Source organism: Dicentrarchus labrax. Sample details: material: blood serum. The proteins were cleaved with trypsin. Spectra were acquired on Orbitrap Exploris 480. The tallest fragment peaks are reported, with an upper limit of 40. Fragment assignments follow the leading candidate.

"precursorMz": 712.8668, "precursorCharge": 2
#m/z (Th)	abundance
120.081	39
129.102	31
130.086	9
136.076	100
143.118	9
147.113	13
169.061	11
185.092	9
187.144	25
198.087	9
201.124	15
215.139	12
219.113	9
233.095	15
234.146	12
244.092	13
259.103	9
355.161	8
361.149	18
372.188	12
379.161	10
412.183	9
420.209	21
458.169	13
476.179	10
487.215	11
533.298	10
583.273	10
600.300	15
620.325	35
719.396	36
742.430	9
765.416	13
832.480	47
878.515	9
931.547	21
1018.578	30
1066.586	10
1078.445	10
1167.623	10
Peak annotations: y1+ +K at 147.113, y2+ +S at 234.146, y4+ +GE at 420.209, y5+ +I at 533.298, y6+ +S at 620.325, y7+ +V at 719.396, y8+ +I at 832.480, y9+ +V at 931.547, y10+ +S at 1018.578, b3+ +EGG at 244.092, y1-H2O+ at 129.102, y1-NH3+ at 130.086, b2-H2O+ at 169.061, b5-H2O+ at 476.179, int(SI) at 201.124, immonium Y at 136.076
Assignment: EGGYSVIVSIGESK
Posterior probability: 99%
Modified residues: none
Precursor mass error: -0.3 ppm
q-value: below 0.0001
Protein's organism: Dicentrarchus labrax